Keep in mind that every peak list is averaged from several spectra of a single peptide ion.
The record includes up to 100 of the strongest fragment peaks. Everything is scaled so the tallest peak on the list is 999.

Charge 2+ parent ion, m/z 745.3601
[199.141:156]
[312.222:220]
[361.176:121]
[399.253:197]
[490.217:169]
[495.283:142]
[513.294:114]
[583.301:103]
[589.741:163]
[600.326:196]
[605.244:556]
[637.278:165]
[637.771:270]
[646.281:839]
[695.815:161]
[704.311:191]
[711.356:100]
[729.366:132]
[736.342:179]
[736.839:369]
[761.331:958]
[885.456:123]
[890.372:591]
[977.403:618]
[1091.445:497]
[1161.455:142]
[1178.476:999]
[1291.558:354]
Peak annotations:
  361.176 y_3 +ADR
  490.217 y_4 +E
  605.244 y_5 +D
  704.311 y_6 +V
  761.331 y_7 +G
  890.372 y_8 +E
  977.403 y_9 +S
  1091.445 y_10 +N
  1178.476 y_11 +S
  589.741 y_11 2+
  1291.558 y_12 +I
  646.281 y_12 2+
  695.815 y_13 2+ +V
  199.141 b_2 +VV
  312.222 b_3 +I
  399.253 b_4 +S
  513.294 b_5 +N
  600.326 b_6 +S
  729.366 b_7 +E
  885.456 b_9 +GV
  1161.455 y_11-NH3
  637.278 y_12-H2O 2+
  637.771 y_12-NH3 2+
  495.283 b_5-H2O
  583.301 b_6-NH3
  711.356 b_7-H2O
  736.342 prec-H2O 2+
  736.839 prec-NH3 2+
Likeliest peptide: VVISNSEGVDEADR
Estimated probability: 0.99
Molecular formula: C60H100N18O26
Share of listed intensity explained: 100%
Backbone bonds with an ion: 11 of 13

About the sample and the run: The biological source of the sample is Zea mays. Frag. method: CID.